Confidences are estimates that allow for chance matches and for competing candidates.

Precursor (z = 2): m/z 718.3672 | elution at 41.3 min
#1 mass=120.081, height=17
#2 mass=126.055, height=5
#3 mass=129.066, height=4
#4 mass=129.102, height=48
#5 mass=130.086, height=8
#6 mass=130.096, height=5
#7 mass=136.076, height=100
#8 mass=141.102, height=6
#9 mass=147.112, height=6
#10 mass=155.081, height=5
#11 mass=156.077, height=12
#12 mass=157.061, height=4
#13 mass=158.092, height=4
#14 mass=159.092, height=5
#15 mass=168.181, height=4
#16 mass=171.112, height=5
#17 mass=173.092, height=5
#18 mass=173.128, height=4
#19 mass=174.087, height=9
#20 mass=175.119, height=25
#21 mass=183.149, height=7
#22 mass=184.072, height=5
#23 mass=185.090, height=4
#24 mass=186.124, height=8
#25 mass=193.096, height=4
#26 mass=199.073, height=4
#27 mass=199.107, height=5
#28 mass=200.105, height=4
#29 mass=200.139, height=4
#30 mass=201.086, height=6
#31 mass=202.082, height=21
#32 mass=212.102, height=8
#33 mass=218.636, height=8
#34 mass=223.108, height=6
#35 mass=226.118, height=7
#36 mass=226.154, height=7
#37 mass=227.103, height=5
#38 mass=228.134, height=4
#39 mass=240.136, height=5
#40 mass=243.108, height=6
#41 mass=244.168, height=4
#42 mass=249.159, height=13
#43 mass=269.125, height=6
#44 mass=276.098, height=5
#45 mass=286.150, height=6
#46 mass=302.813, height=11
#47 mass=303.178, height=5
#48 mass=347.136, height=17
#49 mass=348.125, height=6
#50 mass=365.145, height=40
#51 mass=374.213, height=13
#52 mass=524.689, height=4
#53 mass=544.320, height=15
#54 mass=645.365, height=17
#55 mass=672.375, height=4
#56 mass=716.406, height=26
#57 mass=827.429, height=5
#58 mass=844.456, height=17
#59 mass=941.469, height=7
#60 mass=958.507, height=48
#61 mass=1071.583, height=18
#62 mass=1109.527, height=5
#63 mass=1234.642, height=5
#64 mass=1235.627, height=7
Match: NSYINQATGLAQR (prob. 99%)
Modified residues: none
Molecular formula: C60H98N20O21
Theoretical neutral mass: 1434.7215 Da
Error: -1.2 ppm
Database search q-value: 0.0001
Measured neutral mass: 1434.720 Da
Cleavage: one end was not made by the enzyme
Explained peaks:
* 136.076 = Imm-Y
* 155.081 = internal AT-H2O
* 158.092 = y1-NH3
* 171.112 = internal GL
* 173.092 = internal AT
* 174.087 = a2
* 175.119 = y1
* 184.072 = b2-H2O
* 200.105 = internal QA
* 200.139 = internal IN-CO
* 202.082 = b2
* 228.134 = internal IN
* 243.108 = internal NQ
* 286.150 = y2-NH3
* 303.178 = y2
* 347.136 = b3-H2O
* 365.145 = b3
* 374.213 = y3
* 544.320 = y5
* 645.365 = y6
* 716.406 = y7
* 827.429 = y8-NH3
* 844.456 = y8
* 941.469 = y9-NH3
* 958.507 = y9
* 1071.583 = y10
* 1234.642 = y11

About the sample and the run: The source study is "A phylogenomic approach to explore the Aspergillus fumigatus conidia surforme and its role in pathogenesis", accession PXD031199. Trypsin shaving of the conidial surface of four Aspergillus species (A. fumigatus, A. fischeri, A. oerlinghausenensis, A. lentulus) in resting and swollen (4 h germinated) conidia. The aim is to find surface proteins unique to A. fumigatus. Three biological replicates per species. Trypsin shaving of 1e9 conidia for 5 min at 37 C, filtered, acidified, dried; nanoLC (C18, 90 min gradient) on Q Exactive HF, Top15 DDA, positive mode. Digestion protease: trypsin. Tandem mass spectra were obtained on Q Exactive HF.